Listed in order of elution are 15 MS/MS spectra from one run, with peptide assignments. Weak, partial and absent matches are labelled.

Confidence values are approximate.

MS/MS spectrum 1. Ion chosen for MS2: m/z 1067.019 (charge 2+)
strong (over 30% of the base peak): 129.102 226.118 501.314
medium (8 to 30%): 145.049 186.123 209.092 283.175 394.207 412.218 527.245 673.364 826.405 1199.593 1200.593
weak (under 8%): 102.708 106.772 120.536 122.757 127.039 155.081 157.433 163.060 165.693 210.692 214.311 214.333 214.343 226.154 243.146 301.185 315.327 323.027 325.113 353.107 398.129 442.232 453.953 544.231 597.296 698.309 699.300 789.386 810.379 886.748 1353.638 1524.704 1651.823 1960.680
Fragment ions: none made
Ranking: unassigned

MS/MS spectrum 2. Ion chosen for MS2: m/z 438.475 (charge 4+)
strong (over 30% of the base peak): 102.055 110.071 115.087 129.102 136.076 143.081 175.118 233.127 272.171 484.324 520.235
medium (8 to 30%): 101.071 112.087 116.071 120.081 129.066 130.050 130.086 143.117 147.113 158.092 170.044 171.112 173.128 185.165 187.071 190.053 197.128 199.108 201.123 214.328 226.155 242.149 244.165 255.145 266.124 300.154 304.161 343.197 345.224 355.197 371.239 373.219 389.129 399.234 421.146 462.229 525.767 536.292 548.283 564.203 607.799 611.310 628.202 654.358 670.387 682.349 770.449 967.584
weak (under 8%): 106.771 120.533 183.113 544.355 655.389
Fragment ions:
175.118 → y1
272.171 → y2
484.324 → y4
110.071 → imm(H)
102.055 → imm(E)
371.239 → y3
101.071 → imm(Q)
255.145 → y2-NH3
670.387 → y6
399.234 → b3
536.292 → b4
112.087 → imm(R-NH3)
158.092 → y1-NH3
300.154 → internal-GEL
Ranking:
  RLEHSGTDGQGELVPR (90%)
Modified residues: none
Formula: C72H119N25O26
Protein match: Centrobin (Cntrob, Q8CB62)
Location: 819-834
Organism: Mus musculus

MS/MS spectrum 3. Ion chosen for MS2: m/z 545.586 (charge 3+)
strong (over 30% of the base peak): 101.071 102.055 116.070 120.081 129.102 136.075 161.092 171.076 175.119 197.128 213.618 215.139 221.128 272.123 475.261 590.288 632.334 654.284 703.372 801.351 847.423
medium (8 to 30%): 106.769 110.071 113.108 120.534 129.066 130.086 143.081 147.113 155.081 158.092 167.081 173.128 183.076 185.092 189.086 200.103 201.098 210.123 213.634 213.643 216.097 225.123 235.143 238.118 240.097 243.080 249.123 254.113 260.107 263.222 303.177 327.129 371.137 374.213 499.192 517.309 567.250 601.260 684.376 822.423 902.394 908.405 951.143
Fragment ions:
590.288 → y5
101.071 → imm(Q)
175.119 → y1
703.372 → y6
475.261 → y4
102.055 → a1
374.213 → y3
243.080 → b2-H2O
303.177 → y2
158.092 → y1-NH3
371.137 → b3-H2O
499.192 → b4-H2O
Ranking:
  EMQQSEAQIDTAQR (90%)
Modified residues: none
Formula: C64H107N21O27S
Protein match: Probable ATP-dependent RNA helicase DDX27 (Ddx27, Q921N6)
Location: 588-601
Organism: Mus musculus

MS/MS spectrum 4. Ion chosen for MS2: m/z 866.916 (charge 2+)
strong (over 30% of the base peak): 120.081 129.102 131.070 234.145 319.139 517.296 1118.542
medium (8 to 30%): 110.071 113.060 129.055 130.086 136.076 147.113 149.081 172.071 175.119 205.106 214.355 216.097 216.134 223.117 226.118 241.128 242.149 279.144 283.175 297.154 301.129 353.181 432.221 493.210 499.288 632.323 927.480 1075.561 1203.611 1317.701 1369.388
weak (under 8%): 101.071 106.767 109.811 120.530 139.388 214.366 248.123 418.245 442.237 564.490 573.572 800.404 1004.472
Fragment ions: none made
Ranking: no reliable match

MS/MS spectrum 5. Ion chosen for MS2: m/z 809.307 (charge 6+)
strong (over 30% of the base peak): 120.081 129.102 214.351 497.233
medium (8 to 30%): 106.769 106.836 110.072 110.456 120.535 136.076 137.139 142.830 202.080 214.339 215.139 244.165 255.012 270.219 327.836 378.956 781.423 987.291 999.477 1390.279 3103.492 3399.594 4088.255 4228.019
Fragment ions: none made
Ranking: unidentified

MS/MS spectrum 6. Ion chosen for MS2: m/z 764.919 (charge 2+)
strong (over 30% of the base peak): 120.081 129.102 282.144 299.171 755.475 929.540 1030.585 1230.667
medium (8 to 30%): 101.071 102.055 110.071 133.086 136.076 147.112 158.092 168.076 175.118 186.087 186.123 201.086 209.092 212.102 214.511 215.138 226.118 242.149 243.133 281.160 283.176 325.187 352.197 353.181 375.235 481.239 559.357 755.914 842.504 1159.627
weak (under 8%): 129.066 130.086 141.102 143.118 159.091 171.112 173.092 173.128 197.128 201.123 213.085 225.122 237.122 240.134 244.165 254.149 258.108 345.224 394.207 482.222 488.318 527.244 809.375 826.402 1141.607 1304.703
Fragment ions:
1030.585 → y10
929.540 → y9
755.475 → y7
299.171 → b3
1230.667 → y12
282.144 → b3-NH3
1159.627 → y11
175.118 → y1
842.504 → y8
375.235 → y3
186.087 → b2
101.071 → a1
353.181 → b4-NH3
168.076 → b2-H2O
201.086 → internal-AE
559.357 → y5
102.055 → imm(E)
281.160 → b3-H2O
352.197 → b4-H2O
755.914 → precursor-H2O++
158.092 → a2
481.239 → b5-H2O
242.149 → internal-GLA
197.128 → internal-PV
482.222 → b5-NH3
488.318 → y4
201.123 → internal-IS
143.118 → internal-GL-CO
173.128 → internal-IS-CO
171.112 → internal-GL
173.092 → internal-AE-CO
Ranking:
  QGLAETSSPVAISLR (99%)
Modified residues: none
Formula: C65H113N19O23
Protein match: Pericentriolar material 1 protein (Pcm1, Q9R0L6)
Location: 852-866
Organism: Mus musculus

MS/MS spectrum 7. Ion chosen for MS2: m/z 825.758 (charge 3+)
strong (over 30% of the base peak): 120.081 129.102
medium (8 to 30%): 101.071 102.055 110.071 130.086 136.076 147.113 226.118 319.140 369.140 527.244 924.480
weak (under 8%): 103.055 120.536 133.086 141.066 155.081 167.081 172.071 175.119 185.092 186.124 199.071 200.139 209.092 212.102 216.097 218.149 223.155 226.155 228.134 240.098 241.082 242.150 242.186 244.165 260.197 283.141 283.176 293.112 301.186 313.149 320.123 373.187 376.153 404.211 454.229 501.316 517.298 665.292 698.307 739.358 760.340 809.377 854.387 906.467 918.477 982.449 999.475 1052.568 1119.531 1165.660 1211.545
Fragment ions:
129.102 → y1-H2O
120.081 → imm(F)
924.480 → y7
136.076 → imm(Y)
147.113 → y1
101.071 → imm(Q)
369.140 → b3
130.086 → y1-NH3
102.055 → imm(E)
260.197 → y2
242.186 → y2-H2O
241.082 → b2
665.292 → internal-PQFYE
1052.568 → y8
454.229 → y7-NH3++
982.449 → b8
854.387 → b7
1165.660 → y9
373.187 → internal-PQF
1211.545 → b10
739.358 → b6
906.467 → y7-H2O
Ranking:
  (pyro)-QEQLKEDQQTVLKPQFYEIK (90%)
Modified residues: cyclisation to pyroglutamate on the N-terminus
Formula: C112H175N27O36
Protein match: Nucleolar protein 10 (Nol10, Q5RJG1)
Location: 576-595
Organism: Mus musculus

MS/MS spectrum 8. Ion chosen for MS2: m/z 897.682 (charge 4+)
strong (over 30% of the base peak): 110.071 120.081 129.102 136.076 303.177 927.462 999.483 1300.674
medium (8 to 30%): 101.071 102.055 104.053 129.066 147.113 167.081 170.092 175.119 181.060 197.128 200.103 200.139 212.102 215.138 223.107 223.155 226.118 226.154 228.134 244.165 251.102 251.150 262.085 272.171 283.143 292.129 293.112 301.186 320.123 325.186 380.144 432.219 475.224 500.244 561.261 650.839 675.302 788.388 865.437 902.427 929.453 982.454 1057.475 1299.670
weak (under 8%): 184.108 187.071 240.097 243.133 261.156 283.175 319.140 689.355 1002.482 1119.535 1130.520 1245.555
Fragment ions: none made
Ranking: no peptide assigned

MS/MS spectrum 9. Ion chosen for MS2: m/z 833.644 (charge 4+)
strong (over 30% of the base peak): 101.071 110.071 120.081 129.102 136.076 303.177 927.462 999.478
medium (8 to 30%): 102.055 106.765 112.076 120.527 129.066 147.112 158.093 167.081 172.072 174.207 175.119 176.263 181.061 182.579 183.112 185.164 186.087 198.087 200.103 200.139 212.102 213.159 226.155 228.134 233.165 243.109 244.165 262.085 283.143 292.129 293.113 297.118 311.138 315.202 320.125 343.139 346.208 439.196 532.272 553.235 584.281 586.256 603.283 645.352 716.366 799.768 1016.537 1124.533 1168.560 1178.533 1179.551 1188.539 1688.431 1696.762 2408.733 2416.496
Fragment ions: none made
Ranking: unidentified

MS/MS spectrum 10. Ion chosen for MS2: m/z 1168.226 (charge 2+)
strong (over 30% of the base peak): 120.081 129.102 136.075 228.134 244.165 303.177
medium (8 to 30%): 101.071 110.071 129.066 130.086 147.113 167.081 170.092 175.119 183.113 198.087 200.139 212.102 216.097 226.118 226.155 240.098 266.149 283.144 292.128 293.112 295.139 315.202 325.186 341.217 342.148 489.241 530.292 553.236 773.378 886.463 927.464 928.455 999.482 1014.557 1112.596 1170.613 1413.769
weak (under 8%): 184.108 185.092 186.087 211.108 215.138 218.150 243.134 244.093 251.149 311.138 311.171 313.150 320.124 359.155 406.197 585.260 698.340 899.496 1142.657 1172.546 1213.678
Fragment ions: none made
Ranking: no reliable match

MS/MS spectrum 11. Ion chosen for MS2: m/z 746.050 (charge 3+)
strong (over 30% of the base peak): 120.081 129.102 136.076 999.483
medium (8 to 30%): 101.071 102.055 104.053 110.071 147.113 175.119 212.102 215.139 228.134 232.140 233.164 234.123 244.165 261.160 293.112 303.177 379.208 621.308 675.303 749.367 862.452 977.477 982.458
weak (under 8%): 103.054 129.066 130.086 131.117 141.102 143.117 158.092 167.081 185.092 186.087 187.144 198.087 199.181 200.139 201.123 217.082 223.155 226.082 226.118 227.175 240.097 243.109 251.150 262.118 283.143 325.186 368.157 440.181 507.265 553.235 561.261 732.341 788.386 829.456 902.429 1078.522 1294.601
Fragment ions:
120.081 → imm(F)
233.164 → a2
621.308 → y5
261.160 → b2
175.119 → y1
749.367 → y6
101.071 → imm(Q)
228.134 → internal-GGL
379.208 → y3
232.140 → y2
862.452 → y7
102.055 → imm(E)
977.477 → y8
243.109 → internal-GQG
1078.522 → y9
1294.601 → y11
507.265 → y4
829.456 → b9
732.341 → y6-NH3
158.092 → y1-NH3
Ranking:
  LFVGGLGQGISETDLQNQFGR (99%)
Modified residues: none
Formula: C98H154N28O32
Protein match: Nucleolar protein 8 (Nol8, Q3UHX0)
Location: 10-30
Organism: Mus musculus

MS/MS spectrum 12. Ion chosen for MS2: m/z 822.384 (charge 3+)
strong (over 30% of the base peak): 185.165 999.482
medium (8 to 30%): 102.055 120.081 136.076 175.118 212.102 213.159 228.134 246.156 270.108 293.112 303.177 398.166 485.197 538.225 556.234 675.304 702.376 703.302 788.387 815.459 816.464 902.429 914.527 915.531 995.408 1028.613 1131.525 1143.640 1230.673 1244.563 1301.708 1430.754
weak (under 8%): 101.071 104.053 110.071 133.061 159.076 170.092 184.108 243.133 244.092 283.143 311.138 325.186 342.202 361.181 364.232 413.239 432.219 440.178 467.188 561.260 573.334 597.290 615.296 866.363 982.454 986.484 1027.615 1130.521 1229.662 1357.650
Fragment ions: none made
Ranking: no reliable match

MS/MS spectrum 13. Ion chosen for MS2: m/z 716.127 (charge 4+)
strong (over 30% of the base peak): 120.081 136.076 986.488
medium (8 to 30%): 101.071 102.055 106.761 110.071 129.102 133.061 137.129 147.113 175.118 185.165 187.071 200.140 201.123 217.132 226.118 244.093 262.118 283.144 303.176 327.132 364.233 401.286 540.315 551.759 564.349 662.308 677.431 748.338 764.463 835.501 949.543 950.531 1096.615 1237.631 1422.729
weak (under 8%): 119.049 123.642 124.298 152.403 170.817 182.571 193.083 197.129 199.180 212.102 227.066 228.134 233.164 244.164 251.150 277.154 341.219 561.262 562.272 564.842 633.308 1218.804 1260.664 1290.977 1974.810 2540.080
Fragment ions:
120.081 → imm(F)
136.076 → imm(Y)
764.463 → y6
175.118 → y1
101.071 → imm(Q)
1096.615 → y9
564.349 → y4
401.286 → y3
185.165 → a2
949.543 → y8
835.501 → y7
1422.729 → y11
201.123 → internal-SL
262.118 → internal-FN
200.140 → internal-VQ-CO
540.315 → b5
187.071 → internal-AD
677.431 → y5
327.132 → internal-YY
228.134 → internal-VQ
341.219 → b3
277.154 → internal-LY
Ranking:
  LVQQAGSQADASVALYYFNASLYLLR (90%)
Modified residues: none
Formula: C131H201N33O39
Protein match: Myb-binding protein 1A (Mybbp1a, Q7TPV4)
Location: 907-932
Organism: Mus musculus

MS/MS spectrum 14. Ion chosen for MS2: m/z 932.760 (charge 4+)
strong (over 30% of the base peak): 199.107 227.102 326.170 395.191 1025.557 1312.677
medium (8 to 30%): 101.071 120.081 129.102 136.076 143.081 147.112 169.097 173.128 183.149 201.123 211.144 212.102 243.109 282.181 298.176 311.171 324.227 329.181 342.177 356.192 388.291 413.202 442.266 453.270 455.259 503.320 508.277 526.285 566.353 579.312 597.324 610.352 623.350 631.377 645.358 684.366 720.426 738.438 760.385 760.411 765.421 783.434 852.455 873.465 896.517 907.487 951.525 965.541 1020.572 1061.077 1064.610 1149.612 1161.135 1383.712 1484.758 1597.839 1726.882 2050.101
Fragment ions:
227.102 → internal-PE
326.170 → internal-VPE
199.107 → internal-PE-CO
1025.557 → y17++
1312.677 → y10
453.270 → internal-PLLE
120.081 → imm(F)
1484.758 → y12
907.487 → y7
211.144 → internal-PL
282.181 → internal-IAP
1383.712 → y11
597.324 → internal-PEVSIA
1064.610 → b11-H2O
783.434 → b8
413.202 → internal-SVPE
311.171 → b4-H2O
1149.612 → y9
129.102 → y1-H2O
183.149 → internal-PL-CO
1020.572 → y8
965.541 → b10-H2O
329.181 → b4
684.366 → b7
1061.077 → y18++
324.227 → internal-PLL
212.102 → b3-H2O
342.177 → internal-NQV
243.109 → internal-NQ
566.353 → internal-PLLEL
201.123 → internal-LS
1597.839 → y13
136.076 → imm(Y)
765.421 → b8-H2O
631.377 → y5
147.112 → y1
2050.101 → y17
455.259 → internal-VINQ
760.411 → y6
101.071 → imm(Q)
1726.882 → y14
442.266 → b5
1161.135 → y20++
169.097 → internal-AP
503.320 → y4
356.192 → internal-INQ
173.128 → internal-LS-CO
896.517 → b9
526.285 → internal-PEVSI
388.291 → y3
143.081 → b2
Ranking:
  AASVINQVLSVPEVSIAPLLELTAYEIFEQDLKK (99%)
Modified residues: none
Formula: C171H279N39O53
Protein match: Nucleolar complex protein 4 homolog (Noc4l, Q8BHY2)
Location: 452-485
Organism: Mus musculus

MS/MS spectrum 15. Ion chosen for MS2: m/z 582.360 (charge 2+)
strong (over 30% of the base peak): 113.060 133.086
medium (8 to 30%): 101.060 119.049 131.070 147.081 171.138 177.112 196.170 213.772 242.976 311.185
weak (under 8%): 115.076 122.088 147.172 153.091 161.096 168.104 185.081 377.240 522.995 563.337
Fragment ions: none made
Ranking: unknown

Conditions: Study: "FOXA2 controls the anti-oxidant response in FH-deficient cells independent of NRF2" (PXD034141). The sample is from Mus musculus. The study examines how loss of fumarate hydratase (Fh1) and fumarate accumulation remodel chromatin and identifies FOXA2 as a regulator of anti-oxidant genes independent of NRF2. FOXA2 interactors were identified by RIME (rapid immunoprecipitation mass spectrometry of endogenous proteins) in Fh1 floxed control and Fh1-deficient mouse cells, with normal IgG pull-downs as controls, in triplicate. The sample: strain: Fh1-/- clone 1 cell line; material: cells; genotype: Fh1 knockout; time: 48 hours culture; extract: RIME immunoprecipitation, on-bead tryptic digest. Proteins were subjected to digestion with trypsin. Measured on Q Exactive HF (HCD).